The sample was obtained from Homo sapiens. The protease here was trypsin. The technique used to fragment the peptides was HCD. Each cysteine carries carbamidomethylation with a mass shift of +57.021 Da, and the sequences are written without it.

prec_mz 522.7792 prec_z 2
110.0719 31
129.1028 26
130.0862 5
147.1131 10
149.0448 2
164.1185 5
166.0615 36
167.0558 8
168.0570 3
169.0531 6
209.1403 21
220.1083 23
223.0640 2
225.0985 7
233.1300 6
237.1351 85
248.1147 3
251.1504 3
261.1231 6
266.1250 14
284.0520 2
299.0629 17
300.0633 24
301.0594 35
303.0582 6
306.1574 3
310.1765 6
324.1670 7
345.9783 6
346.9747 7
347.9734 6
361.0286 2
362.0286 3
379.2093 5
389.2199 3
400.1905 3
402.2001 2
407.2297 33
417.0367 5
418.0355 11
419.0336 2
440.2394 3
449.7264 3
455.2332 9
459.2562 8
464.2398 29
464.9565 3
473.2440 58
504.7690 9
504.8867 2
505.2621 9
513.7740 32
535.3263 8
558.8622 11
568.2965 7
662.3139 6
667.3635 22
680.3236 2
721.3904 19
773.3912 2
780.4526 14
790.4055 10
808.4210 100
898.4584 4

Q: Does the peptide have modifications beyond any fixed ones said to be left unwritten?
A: No, there is none to report.

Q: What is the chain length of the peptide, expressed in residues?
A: 9 residues.

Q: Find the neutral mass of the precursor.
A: 1043.544 Da, where the mass equals 2 times (m/z − 1.00728).

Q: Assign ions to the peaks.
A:
110.0719  H immonium
129.1028  y1-H2O
130.0862  y1-NH3
147.1131  y1
209.1403  a2
225.0985  HS internal
233.1300  PY-CO internal
237.1351  b2
261.1231  PY internal
306.1574  b3-H2O
310.1765  y2
324.1670  b3
389.2199  y3-H2O
402.2001  SGEK internal
407.2297  y3
449.7264  b8^2
464.2398  y8-H2O^2
473.2440  y8^2
513.7740  precursor-H2O^2
535.3263  y4
721.3904  y6
790.4055  y7-H2O
808.4210  y7

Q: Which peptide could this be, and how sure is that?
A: VHSGEKPYK, 90%

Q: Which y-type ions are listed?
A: y1, y2, y3, y4, y6, y7 and y8.